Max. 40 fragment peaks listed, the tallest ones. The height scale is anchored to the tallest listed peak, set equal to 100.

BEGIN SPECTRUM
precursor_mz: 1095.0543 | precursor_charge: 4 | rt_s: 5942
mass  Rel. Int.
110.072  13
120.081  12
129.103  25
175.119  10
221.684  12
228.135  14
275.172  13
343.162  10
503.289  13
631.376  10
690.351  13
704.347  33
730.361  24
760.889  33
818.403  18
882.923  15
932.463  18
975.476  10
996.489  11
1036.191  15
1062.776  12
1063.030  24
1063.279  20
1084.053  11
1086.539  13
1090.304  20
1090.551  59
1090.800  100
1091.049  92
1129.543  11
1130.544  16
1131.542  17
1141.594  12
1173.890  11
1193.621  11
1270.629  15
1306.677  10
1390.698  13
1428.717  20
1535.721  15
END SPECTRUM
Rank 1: KGEKEQQEAIEHIDEVQNEIDRLNEQASEEILKVEQK via the M+1 peak [high, 90%]
Modifications: none
Molecular formula: C184H303N53O70
Calculated mass: 4375.1779 Da
Share of listed intensity explained: 75%
Protein: Protein SET (SET, Q01105)
Measured neutral mass: 4376.188 Da (M+1 peak)
Residues the ladder does not order: G2-I10, N18-E30, K33-E35, Q36-K37
Ion assignments: 110.072: immonium H, 129.103: y1-H2O, 228.135: int(VQ), 275.172: y2, 631.376: y5, 704.347: b12++, 760.889: b13++, 818.403: b14++, 882.923: b15++, 932.463: b16++, 996.489: b17++, 1036.191: y26+++, 1062.776: y36++++, 1063.030: y36++++ iso1, 1063.279: y36++++ iso2, 1090.304: prec-H2O++++, 1090.551: prec-NH3++++, 1090.800: prec-NH3++++ iso1, 1091.049: prec-NH3++++ iso2, 1141.594: b10, 1173.890: b30+++, 1270.629: b11, 1306.677: y22++, 1428.717: y24++

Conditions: Biological source: Homo sapiens. Sample details: material: bladder tissue; method: LC-MS/MS, Q Exactive HF. Digestion of the proteins employed trypsin. The fragmentation method was HCD.